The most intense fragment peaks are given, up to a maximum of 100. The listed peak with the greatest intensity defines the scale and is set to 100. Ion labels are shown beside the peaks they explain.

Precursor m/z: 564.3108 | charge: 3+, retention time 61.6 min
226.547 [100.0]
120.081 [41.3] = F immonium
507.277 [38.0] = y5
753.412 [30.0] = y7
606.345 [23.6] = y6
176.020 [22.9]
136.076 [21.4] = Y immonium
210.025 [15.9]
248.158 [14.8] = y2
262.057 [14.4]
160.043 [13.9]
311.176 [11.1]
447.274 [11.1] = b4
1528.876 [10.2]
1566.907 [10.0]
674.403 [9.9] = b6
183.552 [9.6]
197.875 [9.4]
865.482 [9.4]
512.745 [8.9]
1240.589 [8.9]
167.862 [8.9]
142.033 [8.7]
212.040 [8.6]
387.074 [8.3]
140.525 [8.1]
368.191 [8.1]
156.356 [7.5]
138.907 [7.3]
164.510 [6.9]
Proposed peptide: LPVHINYTFVSATTK (90%)
Modified residues: none
Chemical formula: C79H123N19O22
Share of listed intensity explained: 37%
Neutral mass: 1689.911 Da
Residues the ladder does not order: L1-H4, I5-N6, Y7-T8, S11-T13, T14-K15

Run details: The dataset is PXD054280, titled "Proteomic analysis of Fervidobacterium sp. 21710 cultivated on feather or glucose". Proteins extracted by bead-beating, short SDS-PAGE migration, single band excised, cysteines alkylated, trypsin digestion; peptides analysed on Orbitrap Exploris 480 in data-dependent mode; spectral counting. Recorded for this sample: organism: Fervidobacterium sp; strain: DSM 21710; genome: CP126500. Proteins were subjected to digestion with trypsin. Tandem mass spectra were obtained on Orbitrap Exploris 480.